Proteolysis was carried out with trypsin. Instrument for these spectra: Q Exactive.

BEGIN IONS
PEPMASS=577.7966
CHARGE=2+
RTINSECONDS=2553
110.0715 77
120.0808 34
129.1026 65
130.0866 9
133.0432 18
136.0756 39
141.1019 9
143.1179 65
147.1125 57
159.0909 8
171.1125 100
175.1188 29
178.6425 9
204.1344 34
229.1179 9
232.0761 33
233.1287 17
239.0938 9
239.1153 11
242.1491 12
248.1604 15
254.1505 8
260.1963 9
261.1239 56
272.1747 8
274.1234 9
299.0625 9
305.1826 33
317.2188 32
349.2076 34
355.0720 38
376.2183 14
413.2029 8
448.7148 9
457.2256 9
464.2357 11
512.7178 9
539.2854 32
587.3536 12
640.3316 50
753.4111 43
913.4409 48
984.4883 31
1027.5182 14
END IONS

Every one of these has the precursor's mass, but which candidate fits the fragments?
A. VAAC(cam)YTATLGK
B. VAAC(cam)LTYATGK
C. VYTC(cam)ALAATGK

Candidate B, VAAC(cam)LTYATGK. Matched ions (b and y): 9 for A, 12 for B and 4 for C.

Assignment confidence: confident
Peak labels: 129.1026 [y1-H2O], 130.0866 [y1-NH3], 133.0432 [Imm-C(cam)], 136.0756 [Imm-Y], 143.1179 [a2], 147.1125 [y1], 171.1125 [b2], 204.1344 [y2], 232.0761 [int(AC(cam))], 242.1491 [b3], 274.1234 [int(C(cam)L)], 305.1826 [y3], 376.2183 [y4], 448.7148 [y8-NH3++], 457.2256 [y8++], 539.2854 [y5], 640.3316 [y6], 753.4111 [y7], 913.4409 [y8], 984.4883 [y9]